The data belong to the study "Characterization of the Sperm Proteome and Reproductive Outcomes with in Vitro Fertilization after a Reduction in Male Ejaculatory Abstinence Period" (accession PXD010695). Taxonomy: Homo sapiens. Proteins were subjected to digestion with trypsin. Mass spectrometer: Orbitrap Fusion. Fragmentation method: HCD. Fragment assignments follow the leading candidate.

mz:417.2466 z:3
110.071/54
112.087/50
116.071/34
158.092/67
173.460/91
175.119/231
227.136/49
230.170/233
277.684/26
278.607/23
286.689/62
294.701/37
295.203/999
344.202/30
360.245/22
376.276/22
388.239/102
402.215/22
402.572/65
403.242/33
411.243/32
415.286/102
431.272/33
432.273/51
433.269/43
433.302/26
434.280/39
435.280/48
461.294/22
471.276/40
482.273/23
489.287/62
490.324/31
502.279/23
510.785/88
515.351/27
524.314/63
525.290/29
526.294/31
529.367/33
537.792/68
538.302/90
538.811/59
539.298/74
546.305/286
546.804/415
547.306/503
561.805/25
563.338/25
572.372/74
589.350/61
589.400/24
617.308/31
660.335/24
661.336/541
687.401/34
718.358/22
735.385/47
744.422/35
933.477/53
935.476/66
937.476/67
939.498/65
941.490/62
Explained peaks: imm(R-17) 112.09; y1-17 158.09; y1 175.12; tag ion 230.17; y3-17^2 286.69; y3^2 295.20; y4-17^2 344.20; a2 360.25; b2 388.24; prec-18^3 411.24; internal-GK(tmt) 415.29; a3 461.29; b3-18 471.28; y7^2 482.27; b3 489.29; y2-17 515.35; b4 546.31; y3-17 572.37; y3 589.40; b5 661.34; y4-17 687.40; b6 718.36; y5-17 744.42
Sequence: (tmt)-GTTGDGK(tmt)R
Assignment confidence: confident
Mods: a TMT 6/10/11-plex tag on the N-terminus and a TMT 6/10/11-plex tag on K7; Bonds covered: 7 of 7; From protein: Dynein axonemal intermediate chain 4 (DNAI4, Q5VTH9); Location: 599-606; Taxon: Homo sapiens; Observed mass: 1248.718 Da; Order not shown by the fragments: none